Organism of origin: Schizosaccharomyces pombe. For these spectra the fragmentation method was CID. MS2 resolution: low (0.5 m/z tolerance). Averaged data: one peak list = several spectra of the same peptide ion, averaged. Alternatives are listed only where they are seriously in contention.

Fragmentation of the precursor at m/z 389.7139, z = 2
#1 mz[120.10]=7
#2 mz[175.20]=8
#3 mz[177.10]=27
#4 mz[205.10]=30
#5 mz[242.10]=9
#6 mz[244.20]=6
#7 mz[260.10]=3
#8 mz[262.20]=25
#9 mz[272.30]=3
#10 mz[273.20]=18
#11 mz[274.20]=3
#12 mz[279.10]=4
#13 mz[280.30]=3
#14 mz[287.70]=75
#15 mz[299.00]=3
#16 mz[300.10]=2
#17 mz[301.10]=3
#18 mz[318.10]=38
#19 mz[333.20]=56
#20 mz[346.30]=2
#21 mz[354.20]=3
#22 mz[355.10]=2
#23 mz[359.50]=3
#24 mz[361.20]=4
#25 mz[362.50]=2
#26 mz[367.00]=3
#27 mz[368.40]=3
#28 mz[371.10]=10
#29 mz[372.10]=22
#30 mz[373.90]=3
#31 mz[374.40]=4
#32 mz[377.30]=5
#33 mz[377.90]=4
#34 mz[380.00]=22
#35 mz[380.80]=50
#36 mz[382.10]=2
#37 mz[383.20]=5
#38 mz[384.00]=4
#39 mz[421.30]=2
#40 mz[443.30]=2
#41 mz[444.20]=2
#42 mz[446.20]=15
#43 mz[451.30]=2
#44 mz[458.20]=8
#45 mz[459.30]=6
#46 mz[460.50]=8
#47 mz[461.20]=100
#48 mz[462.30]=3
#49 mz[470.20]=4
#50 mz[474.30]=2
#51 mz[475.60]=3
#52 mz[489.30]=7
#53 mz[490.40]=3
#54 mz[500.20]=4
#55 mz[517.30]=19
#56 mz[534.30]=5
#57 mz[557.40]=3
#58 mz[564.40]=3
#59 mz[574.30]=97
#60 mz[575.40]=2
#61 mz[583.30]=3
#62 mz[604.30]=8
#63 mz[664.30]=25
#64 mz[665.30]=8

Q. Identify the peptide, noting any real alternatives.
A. GFLQASR (confidence 99%)

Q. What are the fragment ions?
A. 175.20 = y1; 262.20 = y2; 333.20 = y3; 461.20 = y4; 574.30 = y5; 287.70 = y5++; 205.10 = b2; 318.10 = b3; 446.20 = b4; 517.30 = b5; 604.30 = b6; 443.30 = y4-H2O; 444.20 = y4-NH3; 500.20 = b5-NH3; 177.10 = a2; 489.30 = a5; 380.80 = precursor-H2O++; 120.10 = imm. F; 462.30 = y4 M+1; 575.40 = y5 M+1

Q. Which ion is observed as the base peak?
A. The peak at m/z 461.20 is the ion y4, which here means the last 4 residues (QASR), charge 1+.

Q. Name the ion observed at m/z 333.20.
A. m/z 333.20 is assigned as y3, that is, the last 3 residues (ASR), charge 1+.